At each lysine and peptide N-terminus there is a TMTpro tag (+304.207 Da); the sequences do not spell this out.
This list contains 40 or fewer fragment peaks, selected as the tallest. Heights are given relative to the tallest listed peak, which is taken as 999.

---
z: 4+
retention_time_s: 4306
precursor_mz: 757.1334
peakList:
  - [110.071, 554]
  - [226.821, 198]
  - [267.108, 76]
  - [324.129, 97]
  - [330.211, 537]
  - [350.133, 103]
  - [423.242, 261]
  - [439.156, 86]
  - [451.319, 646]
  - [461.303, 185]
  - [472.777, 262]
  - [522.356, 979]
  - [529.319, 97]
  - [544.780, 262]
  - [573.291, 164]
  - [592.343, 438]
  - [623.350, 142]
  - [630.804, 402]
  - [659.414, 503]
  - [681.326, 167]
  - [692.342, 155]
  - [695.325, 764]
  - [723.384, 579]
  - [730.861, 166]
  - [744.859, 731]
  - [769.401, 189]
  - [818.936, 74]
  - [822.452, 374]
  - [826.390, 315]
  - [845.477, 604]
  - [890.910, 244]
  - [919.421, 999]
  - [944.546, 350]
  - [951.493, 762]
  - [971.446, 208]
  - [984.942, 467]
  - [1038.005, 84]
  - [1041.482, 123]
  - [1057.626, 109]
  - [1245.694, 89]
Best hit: GVMMVEHGDEVYEGMIVGEHAK (high)
Modifications: only the fixed ones
Monoisotopic mass: 3024.5004 Da
Mass error: +1.3 ppm
Share of listed intensity explained: 95%
Bond coverage: 19 of 21
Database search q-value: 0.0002
From protein: Large ribosomal subunit assembly factor BipA (typA, Q6MRF0)
Residues: 509-530
Measured neutral mass: 3024.504 Da
Order not shown by the fragments: G1-V2, G18-E19
Annotated peaks:
imm H: 110.07
internal EH: 267.11
internal EHG: 324.13
y3(2+): 330.21
internal YEG: 350.13
y5(2+): 423.24
internal EHGD: 439.16
y1: 451.32
b2: 461.30
y6(2+): 472.78
y2: 522.36
y7(2+): 529.32
b7(2+): 544.78
b8(2+): 573.29
b3: 592.34
y9(2+): 623.35
b9(2+): 630.80
y3: 659.41
y16(3+): 692.34
b10(2+): 695.33
b4: 723.38
b11(2+): 744.86
y11(2+): 769.40
y12(2+): 818.94
b5: 822.45
b12(2+): 826.39
y5: 845.48
b13(2+): 890.91
b14(2+): 919.42
y6: 944.55
b6: 951.49
b15(2+): 984.94
y16(2+): 1038.01
b16(2+): 1041.48
y7: 1057.63
y9: 1245.69

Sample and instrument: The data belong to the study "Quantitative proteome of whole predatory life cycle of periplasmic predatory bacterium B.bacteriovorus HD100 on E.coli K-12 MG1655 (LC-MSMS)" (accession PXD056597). In terms of species, the sample is from Bdellovibrio bacteriovorus HD100. The sample: strain: HD100 and K-12 MG1655; material: cell pellet; genotype: wild type; medium: Ca/HEPES buffer. Digest: trypsin. The peptides were measured on Orbitrap Fusion Lumos.